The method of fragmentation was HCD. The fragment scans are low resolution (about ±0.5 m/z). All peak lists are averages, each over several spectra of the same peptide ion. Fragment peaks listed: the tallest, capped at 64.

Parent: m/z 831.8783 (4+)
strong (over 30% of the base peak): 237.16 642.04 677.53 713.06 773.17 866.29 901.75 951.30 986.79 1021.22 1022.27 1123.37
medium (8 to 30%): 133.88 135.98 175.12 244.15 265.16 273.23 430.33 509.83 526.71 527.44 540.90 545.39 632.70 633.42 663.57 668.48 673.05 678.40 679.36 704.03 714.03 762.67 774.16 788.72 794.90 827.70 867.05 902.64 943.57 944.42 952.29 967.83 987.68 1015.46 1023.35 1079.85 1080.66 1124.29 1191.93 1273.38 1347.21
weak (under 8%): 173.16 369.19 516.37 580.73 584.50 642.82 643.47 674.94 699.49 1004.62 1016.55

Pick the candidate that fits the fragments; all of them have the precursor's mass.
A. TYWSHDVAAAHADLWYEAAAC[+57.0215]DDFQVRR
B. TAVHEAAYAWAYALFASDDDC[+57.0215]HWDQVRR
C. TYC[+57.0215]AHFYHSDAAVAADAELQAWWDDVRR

Final answer: C, TYC[+57.0215]AHFYHSDAAVAADAELQAWWDDVRR.

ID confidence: 99%
Peak annotations: 135.98 (imm(Y)) | 175.12 (y(1)) | 237.16 (a(2)) | 265.16 (b(2)) | 273.23 (y(4) 2+) | 430.33 (y(3)) | 540.90 (b(8) 2+) | 545.39 (y(4)) | 584.50 (b(9) 2+) | 633.42 (b(5)) | 642.04 (b(10) 2+) | 643.47 (y(5)-NH3) | 673.05 (y(10) 2+) | 677.53 (b(11) 2+) | 713.06 (b(12) 2+) | 762.67 (b(13) 2+) | 773.17 (y(12) 2+) | 794.90 (y(21) 3+) | 827.70 (precursor-H2O 4+) | 866.29 (y(14) 2+) | 901.75 (y(15) 2+) | 943.57 (b(7)) | 951.30 (y(16) 2+) | 967.83 (y(25) 3+) | 986.79 (y(17) 2+) | 1021.22 (y(26) 3+) | 1022.27 (y(18) 2+) | 1079.85 (y(19) 2+) | 1123.37 (y(20) 2+) | 1191.93 (y(21) 2+) | 1273.38 (y(22) 2+)